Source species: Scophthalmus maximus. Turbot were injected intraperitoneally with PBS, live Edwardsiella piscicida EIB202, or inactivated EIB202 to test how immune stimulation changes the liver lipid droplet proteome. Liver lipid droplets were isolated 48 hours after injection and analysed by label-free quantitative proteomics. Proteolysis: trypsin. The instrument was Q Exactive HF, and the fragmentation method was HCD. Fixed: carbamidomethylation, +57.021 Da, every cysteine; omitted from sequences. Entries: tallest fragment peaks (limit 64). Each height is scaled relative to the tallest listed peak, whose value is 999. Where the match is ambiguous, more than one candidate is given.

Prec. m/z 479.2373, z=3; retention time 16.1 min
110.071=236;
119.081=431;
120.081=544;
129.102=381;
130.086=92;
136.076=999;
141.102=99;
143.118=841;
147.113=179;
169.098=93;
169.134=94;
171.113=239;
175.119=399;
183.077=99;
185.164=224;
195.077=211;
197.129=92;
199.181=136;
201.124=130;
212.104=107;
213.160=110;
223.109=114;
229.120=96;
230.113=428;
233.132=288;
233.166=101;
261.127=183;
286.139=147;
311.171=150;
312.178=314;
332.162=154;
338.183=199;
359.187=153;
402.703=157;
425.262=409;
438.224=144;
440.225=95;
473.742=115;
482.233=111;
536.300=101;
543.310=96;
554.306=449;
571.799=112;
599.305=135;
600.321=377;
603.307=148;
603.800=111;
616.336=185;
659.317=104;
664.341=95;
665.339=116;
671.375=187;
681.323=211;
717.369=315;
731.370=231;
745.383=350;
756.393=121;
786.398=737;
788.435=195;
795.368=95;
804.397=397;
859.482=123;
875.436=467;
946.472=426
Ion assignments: 175.119 (y1); 312.178 (y2); 425.262 (y3); 554.306 (y4); 717.369 (y5); 359.187 (y5 2+); 804.397 (y6); 402.703 (y6 2+); 875.436 (y7); 438.224 (y7 2+); 946.472 (y8); 473.742 (y8 2+); 603.800 (y10 2+); 230.113 (b2); 571.799 (y10-CH4SO 2+); 659.317 (y11-NH3 2+); 212.104 (b2-H2O); 233.132 (int. M[Oxidation]L-CO); 261.127 (int. M[Oxidation]L); 332.162 (int. M[Oxidation]LA); 110.071 (imm. H); 136.076 (imm. Y)
Rank 1: TQM[Oxidation]LAASYELHR 99%
Theoretical neutral mass: 1434.6925 Da
Matched intensity: 43%
Cleavages seen: 9 of 11
Measured neutral mass: 1434.690 Da
Order not shown by the fragments: T1-Q2, M3-L4
Probably co-isolated: GIDAGPEGLK [z=2] - 147.113 (y1); 171.113 (b2); 286.139 (b3); 543.310 (y5); 671.375 (y7); 786.398 (y8)